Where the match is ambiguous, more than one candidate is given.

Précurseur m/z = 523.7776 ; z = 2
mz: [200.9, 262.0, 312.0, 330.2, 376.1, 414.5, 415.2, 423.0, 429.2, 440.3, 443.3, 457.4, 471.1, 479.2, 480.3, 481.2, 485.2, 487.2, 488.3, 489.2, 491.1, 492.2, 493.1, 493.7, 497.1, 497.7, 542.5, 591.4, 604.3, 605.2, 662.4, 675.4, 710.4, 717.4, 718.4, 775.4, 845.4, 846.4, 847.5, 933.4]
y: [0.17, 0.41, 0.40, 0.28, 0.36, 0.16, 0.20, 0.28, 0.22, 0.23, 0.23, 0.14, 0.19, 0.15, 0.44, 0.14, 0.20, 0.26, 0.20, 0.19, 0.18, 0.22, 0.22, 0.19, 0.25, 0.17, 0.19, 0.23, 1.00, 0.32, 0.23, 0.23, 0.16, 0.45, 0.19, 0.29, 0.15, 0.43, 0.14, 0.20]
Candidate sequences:
1. ISELVENSR	near certain
Formula: C43H75N13O17 | Error: +0.2 ppm | Explained intensity: 41% | Cleavages seen: 6 of 8 | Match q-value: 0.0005 | Measured neutral mass: 1045.541 Da | Order not shown by the fragments: V5-E6, S8-R9
Identified fragments: 262.0 = y2, 376.1 = y3, 604.3 = y5, 717.4 = y6, 846.4 = y7, 933.4 = y8, 330.2 = b3, 443.3 = b4, 487.2 = y4-H2O, 605.2 = y5 isotope, 718.4 = y6 isotope, 847.5 = y7 isotope

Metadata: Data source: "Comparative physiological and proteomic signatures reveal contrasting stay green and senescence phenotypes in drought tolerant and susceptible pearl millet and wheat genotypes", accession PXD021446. The study covers Triticum aestivum and [Pennisetum] glaucum subsp. monodii. The sample: extract: total protein, SDS-PAGE pre-fractionated, in-gel tryptic digest. Proteins were subjected to digestion with trypsin. Fragmentation by CID; spectra measured on LTQ Orbitrap Elite. Fragment masses are of low resolution, good to about 0.5 m/z.